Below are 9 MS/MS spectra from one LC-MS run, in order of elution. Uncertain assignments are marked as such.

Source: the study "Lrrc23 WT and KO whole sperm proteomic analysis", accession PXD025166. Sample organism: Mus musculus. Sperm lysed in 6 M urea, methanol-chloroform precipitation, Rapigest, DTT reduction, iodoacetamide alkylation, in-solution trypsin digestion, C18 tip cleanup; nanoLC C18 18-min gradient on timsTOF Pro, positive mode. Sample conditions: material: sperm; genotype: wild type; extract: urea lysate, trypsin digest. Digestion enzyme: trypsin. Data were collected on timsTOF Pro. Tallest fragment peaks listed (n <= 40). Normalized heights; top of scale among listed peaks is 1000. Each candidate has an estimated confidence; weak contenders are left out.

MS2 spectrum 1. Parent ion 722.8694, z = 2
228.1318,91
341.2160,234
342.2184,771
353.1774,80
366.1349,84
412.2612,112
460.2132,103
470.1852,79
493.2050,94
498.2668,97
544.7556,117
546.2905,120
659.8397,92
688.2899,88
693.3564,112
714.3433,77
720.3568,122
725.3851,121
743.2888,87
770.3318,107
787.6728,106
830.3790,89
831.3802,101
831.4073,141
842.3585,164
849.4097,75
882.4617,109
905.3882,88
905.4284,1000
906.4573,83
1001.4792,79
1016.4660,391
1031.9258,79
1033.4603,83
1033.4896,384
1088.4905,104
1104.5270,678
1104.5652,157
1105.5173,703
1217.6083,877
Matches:
#1 [+57.0215]-AVLAQGQSSEQAAK - very low
Matched peaks: y_9 (905.4284), y_12 (1217.6083), y_11 (1104.5270), y_10-NH3 (1016.4660), y_10 (1033.4896), b_3 (341.2160), y_7 (720.3568), b_7 (725.3851), y_5 (546.2905), b_4 (412.2612), y_8-NH3 (831.3802), b_2 (228.1318)

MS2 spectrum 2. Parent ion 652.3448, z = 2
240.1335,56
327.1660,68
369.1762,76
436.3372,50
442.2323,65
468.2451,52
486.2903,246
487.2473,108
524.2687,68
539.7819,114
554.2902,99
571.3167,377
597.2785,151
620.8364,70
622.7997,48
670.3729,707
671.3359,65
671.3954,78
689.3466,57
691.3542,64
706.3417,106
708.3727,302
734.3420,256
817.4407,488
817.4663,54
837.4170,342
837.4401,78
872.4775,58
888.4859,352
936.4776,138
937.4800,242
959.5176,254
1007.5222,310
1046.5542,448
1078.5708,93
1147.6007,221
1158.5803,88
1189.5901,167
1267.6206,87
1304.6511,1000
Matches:
#1 [+57.0215]-VTSAAFPSPIEK - medium
Matched peaks: y_6 (670.3729), y_7 (817.4407), y_10 (1046.5542), y_8 (888.4859), y_9 (959.5176), y_4 (486.2903), y_11 (1147.6007), b_5 (487.2473), internal-PSPIE (524.2687), b_3-H2O (327.1660), b_2-H2O (240.1335)

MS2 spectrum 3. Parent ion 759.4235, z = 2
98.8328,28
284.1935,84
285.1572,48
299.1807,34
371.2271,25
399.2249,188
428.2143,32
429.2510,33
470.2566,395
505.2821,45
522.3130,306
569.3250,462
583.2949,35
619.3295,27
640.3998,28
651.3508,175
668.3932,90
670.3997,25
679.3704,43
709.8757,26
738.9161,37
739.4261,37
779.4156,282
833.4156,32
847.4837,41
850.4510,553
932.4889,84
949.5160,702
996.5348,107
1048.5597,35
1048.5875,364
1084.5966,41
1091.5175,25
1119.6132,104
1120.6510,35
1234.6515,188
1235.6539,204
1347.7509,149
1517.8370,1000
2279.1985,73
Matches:
#1 [+57.0215]-ILDAVVAQEPLHR - fairly high
Cleavages seen: 9 of 12; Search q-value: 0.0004; Protein: 116 kDa U5 small nuclear ribonucleoprotein component (Eftud2, O08810); Protein positions: 790-802; Order taken from the database: P10-R13
Matched peaks: parent (1517.8370), y_8 (949.5160), y_7 (850.4510), b_5 (569.3250), b_4 (470.2566), y_9 (1048.5875), y_4 (522.3130), y_6 (779.4156), y_11 isotope (1235.6539), y_11 (1234.6515), b_3 (399.2249), y_5 (651.3508), y_12 (1347.7509), b_9 (996.5348), y_10 (1119.6132), b_6 (668.3932), b_2 (284.1935), y_8-NH3 (932.4889), y_4-NH3 (505.2821), b_7 (739.4261), y_7-NH3 (833.4156), internal-VAQE (428.2143), a_6 (640.3998), a_3 (371.2271)

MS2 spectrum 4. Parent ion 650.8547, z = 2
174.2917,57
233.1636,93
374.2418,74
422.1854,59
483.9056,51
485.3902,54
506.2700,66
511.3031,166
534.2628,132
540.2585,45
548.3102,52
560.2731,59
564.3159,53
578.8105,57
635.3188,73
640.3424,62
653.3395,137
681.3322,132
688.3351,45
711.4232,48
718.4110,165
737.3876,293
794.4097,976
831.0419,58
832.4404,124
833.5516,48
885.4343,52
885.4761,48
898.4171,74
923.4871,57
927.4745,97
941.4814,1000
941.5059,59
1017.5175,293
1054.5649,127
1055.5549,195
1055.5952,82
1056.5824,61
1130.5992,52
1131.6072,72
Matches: no confident match

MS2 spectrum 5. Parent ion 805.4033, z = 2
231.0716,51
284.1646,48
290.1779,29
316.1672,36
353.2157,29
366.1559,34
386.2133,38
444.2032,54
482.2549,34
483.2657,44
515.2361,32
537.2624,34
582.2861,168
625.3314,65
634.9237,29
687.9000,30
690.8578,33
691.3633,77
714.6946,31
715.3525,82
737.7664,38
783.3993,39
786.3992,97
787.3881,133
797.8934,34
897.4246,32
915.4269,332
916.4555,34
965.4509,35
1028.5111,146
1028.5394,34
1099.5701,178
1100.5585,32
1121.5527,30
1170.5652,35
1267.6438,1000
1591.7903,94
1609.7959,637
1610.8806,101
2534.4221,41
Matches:
#1 [+57.0215]-GDLPAALEASIAC[+57.0215]HK - medium
#2 GD[+57.0215]LPAALEASIAC[+57.0215]HK - very low
Matched peaks (best match): y_12 (1267.6438), parent (1609.7959), y_8 (915.4269), y_10 (1099.5701), b_6 (582.2861), y_9 (1028.5111), y_7 (786.3992), y_6 (715.3525), y_12-H2O++ (625.3314), y_3 (444.2032), y_13++ (690.8578), y_4 (515.2361), y_8-H2O (897.4246), internal-LPAA (353.2157)

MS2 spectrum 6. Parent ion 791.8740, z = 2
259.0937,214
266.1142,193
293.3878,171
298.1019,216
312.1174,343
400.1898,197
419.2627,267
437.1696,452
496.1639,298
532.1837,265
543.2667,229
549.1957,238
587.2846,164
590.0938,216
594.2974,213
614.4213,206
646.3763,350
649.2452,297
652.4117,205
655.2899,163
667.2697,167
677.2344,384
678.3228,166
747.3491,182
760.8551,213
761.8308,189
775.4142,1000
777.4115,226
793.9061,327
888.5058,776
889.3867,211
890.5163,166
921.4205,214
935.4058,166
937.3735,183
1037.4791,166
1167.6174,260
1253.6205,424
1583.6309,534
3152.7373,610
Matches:
#1 EEASDYLELD[+57.0215]TIK - medium
Matched peaks: y_6 (775.4142), y_7 (888.5058), y_10 (1253.6205), b_6-H2O (677.2344), y_5 (646.3763), b_3-H2O (312.1174), b_5 (532.1837), b_2 (259.0937), b_8 (937.3735)

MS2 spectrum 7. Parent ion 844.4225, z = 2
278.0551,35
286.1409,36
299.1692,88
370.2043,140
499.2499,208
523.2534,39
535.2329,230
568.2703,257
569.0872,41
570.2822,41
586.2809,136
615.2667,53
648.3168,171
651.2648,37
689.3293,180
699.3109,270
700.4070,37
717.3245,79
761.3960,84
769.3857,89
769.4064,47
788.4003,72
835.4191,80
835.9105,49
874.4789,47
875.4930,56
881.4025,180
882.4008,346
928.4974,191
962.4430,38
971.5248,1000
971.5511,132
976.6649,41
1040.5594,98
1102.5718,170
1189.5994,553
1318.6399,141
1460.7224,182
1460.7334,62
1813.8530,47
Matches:
#1 [+57.0215]-VAAAESMPLLLEC[+57.0215]AR - medium
Matched peaks: y_8 (971.5248), y_10 (1189.5994), b_7-H2O (699.3109), b_6-H2O (568.2703), y_4 (535.2329), b_5 (499.2499), y_13 (1460.7224), a_7 (689.3293), y_5 (648.3168), y_9 (1102.5718), y_11 (1318.6399), b_4 (370.2043), b_6 (586.2809), b_10 (1040.5594), b_3 (299.1692), y_6 (761.3960), parent-H2O++ (835.4191), b_7 (717.3245), parent-NH3++ (835.9105), y_7 (874.4789)

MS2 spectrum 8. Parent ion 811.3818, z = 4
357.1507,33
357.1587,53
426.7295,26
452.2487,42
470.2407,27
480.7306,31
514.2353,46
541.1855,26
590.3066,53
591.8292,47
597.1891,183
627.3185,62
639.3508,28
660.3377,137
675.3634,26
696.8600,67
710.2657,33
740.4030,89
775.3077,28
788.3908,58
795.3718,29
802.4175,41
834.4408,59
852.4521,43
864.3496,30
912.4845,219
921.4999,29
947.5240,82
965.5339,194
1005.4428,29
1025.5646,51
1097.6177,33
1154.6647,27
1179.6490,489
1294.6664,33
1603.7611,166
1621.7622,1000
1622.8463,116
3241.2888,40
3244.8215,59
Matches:
#1 NGTAHGNSTHPM[+15.9949]HSRC[+57.0215]SPDPGLTALLSDHR with an M+3 precursor - low
#2 N[+0.9840]GTAHGNSTHPM[+15.9949]HSRC[+57.0215]SPDPGLTALLSDHR with an M+2 precursor - very low
Matched peaks (best match): y_15-NH3 (1621.7622), y_11 (1179.6490), y_8 (912.4845), y_6 (740.4030), y_5 (627.3185), y_9 (1025.5646), y_4 (514.2353), y_12 (1294.6664)

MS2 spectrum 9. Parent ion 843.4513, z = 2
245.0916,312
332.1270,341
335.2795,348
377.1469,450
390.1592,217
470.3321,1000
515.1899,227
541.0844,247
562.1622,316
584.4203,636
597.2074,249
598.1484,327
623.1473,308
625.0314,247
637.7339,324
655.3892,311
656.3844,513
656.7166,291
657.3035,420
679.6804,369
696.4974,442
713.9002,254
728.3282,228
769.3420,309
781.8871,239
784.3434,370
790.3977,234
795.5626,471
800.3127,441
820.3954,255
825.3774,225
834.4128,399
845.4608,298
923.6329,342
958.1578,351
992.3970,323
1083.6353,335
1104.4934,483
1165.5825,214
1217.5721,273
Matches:
#1 [+57.0215]-FGDPEC[+57.0215]QVILPLLK - very low
Matched peaks: y_4 (470.3321), y_7 (795.5626), b_3 (377.1469), y_6 (696.4974), y_8 (923.6329), y_11++ (655.3892), internal-PEC[+57.0215]Q (515.1899)